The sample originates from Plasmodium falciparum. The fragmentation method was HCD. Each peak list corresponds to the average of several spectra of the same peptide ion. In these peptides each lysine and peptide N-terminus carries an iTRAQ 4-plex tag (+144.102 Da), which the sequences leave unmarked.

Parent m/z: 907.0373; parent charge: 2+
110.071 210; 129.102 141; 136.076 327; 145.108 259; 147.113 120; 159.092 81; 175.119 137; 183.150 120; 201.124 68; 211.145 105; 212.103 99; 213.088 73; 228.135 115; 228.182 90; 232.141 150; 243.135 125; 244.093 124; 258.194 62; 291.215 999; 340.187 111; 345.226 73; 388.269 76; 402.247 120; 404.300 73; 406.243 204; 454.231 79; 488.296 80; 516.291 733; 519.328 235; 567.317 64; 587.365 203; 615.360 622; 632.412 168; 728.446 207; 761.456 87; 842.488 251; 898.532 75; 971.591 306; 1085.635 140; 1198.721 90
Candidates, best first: {"SLGNVINPLEIIDK": 0.99}
Mods: only the fixed ones
Calculated monoisotopic mass: 1812.0600 Da
Annotation:
145.108,intact tag
183.150,internal-PL-CO
211.145,internal-PL
212.103,internal-NP
228.135,internal-IN
232.141,b1
243.135,internal-LE
291.215,y1
340.187,internal-PLE
345.226,b2
402.247,b3
406.243,y2
454.231,internal-NPLE
488.296,a4
516.291,b4
519.328,y3
587.365,a5
615.360,b5
632.412,y4
728.446,b6
761.456,y5
842.488,b7
898.532,parent-NH3++
971.591,y7
1085.635,y8
1198.721,y9